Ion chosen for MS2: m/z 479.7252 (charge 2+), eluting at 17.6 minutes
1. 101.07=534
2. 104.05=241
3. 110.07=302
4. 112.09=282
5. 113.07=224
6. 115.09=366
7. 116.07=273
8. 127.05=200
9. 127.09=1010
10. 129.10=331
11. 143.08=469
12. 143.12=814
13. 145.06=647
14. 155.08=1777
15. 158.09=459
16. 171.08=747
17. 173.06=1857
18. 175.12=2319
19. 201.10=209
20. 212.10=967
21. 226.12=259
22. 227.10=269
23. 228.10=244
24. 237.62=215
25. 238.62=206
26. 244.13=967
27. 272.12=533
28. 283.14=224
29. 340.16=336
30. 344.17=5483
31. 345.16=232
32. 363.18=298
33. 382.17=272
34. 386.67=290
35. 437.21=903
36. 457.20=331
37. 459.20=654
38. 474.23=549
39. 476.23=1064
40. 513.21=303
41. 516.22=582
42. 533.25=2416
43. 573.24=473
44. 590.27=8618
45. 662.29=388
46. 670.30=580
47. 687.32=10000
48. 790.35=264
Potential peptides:
  DGVPGGP(ox)GMR (prob. 90%)
Elemental formula: C38H63N13O14S; Monoisotopic mass: 957.4338 Da; Intensity explained: 85%; Bonds covered: 7 of 9
Matched peaks: [(104.05, "immonium M"), (112.09, "immonium R-NH3"), (127.09, "int. PG-CO"), (143.08, "int. GP(ox)-CO"), (145.06, "a2"), (155.08, "int. PG"), (158.09, "y1-NH3"), (171.08, "int. GP(ox)"), (173.06, "b2"), (175.12, "y1"), (212.10, "int. PGG"), (228.10, "int. GGP(ox)"), (244.13, "a3"), (272.12, "b3"), (344.17, "y7++"), (363.18, "y3"), (382.17, "int. PGGP(ox)G"), (459.20, "y4-NH3"), (476.23, "y4"), (513.21, "int. PGGP(ox)GM"), (516.22, "y5-NH3"), (533.25, "y5"), (573.24, "y6-NH3"), (590.27, "y6"), (670.30, "y7-NH3"), (687.32, "y7")]

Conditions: organism=Homo sapiens. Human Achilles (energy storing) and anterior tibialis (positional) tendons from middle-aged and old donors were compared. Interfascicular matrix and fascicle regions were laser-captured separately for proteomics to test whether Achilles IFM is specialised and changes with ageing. The sample: material: Achilles tendon; extract: fascicle (laser capture). Proteolysis: trypsin. Source instrument: Q Exactive.